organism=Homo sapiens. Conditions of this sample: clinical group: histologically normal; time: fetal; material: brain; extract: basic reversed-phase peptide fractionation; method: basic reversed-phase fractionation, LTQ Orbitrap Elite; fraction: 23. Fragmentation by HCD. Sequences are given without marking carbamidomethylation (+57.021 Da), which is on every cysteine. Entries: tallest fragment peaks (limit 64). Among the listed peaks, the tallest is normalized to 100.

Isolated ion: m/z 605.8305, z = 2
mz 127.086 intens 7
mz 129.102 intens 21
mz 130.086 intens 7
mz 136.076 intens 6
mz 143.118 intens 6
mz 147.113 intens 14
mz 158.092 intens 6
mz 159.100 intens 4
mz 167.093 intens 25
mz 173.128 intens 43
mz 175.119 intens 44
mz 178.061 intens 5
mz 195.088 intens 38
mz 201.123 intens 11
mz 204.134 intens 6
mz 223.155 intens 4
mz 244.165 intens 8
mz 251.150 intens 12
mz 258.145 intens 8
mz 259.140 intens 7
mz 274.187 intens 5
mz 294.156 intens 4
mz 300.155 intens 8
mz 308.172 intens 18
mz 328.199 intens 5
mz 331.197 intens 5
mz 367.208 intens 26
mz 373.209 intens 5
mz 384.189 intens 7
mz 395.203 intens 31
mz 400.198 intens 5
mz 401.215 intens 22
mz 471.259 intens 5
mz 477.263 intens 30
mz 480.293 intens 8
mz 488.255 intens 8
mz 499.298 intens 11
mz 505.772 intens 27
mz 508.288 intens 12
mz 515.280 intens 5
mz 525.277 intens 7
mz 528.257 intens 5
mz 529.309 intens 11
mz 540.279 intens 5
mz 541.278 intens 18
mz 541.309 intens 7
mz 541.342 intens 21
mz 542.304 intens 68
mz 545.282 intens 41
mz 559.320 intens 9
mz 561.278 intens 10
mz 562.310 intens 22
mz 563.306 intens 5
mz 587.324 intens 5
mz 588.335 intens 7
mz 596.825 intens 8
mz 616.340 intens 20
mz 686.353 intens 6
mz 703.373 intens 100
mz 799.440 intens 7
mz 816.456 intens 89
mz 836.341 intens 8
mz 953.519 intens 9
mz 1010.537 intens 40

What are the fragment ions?
y1 175.119 | y3 401.215 | y4 529.309 | y5 616.340 | y6 703.373 | y7 816.456 | y8 953.519 | y8(2+) 477.263 | y9 1010.537 | y9(2+) 505.772 | b2 201.123 | b3 258.145 | b4 395.203 | b5 508.288 | y1-17 158.092 | y3-17 384.189 | a2 173.128 | a4 367.208 | a5 480.293 | precursor-18(2+) 596.825 | int(GH-28) 167.093 | int(GH) 195.088 | int(HL-28) 223.155 | int(HL) 251.150 | int(VGH) 294.156 | int(GHL) 308.172

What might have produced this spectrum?
TVGHLSSKPER
Est. probability: 99%